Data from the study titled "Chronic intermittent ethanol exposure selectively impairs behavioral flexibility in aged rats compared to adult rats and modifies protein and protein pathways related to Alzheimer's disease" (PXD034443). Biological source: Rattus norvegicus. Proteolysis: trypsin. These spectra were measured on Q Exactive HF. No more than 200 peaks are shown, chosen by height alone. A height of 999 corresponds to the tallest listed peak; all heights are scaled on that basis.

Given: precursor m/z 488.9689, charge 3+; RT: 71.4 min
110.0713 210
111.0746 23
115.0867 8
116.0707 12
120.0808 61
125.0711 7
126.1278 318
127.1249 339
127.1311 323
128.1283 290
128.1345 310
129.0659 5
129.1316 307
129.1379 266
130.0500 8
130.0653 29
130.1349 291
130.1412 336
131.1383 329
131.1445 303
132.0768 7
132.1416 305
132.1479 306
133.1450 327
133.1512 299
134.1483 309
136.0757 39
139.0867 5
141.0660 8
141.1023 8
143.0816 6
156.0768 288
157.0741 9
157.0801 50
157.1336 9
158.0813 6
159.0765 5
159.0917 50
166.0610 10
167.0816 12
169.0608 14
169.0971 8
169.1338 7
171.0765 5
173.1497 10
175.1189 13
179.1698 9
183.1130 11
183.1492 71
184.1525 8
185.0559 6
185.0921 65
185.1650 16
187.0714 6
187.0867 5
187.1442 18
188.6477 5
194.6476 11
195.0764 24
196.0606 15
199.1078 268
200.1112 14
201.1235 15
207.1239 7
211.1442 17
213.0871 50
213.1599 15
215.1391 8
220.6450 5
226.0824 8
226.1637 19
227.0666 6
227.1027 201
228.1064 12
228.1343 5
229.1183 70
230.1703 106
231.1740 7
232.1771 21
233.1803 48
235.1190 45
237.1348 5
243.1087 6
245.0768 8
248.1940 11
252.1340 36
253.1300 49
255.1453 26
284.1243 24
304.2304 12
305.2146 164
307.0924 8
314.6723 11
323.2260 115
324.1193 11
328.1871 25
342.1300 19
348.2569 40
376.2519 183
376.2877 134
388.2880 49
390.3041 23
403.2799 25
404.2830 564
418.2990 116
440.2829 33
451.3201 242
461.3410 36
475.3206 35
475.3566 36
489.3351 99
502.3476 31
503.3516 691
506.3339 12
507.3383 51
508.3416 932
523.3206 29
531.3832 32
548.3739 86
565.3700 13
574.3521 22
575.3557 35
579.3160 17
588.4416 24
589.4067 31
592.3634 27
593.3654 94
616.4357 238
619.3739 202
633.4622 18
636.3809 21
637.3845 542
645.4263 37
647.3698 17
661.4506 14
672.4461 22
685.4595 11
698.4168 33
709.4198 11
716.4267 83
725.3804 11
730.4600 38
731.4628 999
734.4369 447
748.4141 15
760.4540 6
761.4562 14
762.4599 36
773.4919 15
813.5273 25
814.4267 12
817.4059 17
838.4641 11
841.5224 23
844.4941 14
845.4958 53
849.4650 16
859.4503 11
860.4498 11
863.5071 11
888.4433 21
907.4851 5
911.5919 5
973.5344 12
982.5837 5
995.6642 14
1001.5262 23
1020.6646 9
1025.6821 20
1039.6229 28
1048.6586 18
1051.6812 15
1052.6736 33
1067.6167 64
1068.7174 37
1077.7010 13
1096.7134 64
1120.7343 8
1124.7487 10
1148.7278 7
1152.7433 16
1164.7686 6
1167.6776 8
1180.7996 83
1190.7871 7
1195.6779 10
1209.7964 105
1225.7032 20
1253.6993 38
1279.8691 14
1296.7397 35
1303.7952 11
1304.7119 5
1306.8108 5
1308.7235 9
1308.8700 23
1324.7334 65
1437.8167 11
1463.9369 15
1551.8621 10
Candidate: (tmtpro)-VVLDPEGK(tmtpro) (firm, 99%)
PTMs: a TMTpro tag on the N-terminus and a TMTpro tag on K8
Formula: C54[13C]14H115N11[15N]4O19
Precursor mass error: +0.3 ppm
Matched intensity: 73%
Bond coverage: 7 of 7
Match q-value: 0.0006
Protein: Monooxygenase, DBH-like 1 (Moxd1, A0ABK0LIP5)
Protein positions: 66-73
Organism: Rattus norvegicus
Measured neutral mass: 1463.885 Da
Residues whose order the peaks leave open: none
Peak identities:
731.4628  b4
508.3416  y2
503.3516  b2
404.2830  b1
637.3845  y3
734.4369  y4
127.1249  reporter
130.1412  reporter
131.1383  reporter
133.1450  reporter
127.1311  reporter
126.1278  reporter
128.1345  reporter
134.1483  reporter
129.1316  reporter
132.1479  reporter
132.1416  reporter
131.1445  reporter
133.1512  reporter
130.1349  reporter
128.1283  reporter
199.1078  int. PE-CO
129.1379  reporter
451.3201  y1
616.4357  b3
619.3739  y3-H2O
227.1027  int. PE
305.2146  tag ion
376.2877  a1
716.4267  y4-H2O
229.1183  int. LD
185.0921  int. DP-CO
213.0871  int. DP
475.3566  a2
328.1871  int. VLD
284.1243  int. PEG
588.4416  a3
342.1300  int. DPE
226.1637  y1²⁺
185.1650  int. VL-CO
849.4650  y5
213.1599  int. VL
201.1235  int. LD-CO
169.0608  int. EG-H2O
200.1112  int. PE-CO 13C
228.1064  int. PE 13C
324.1193  int. DPE-H2O
187.0714  int. EG
159.0765  int. EG-CO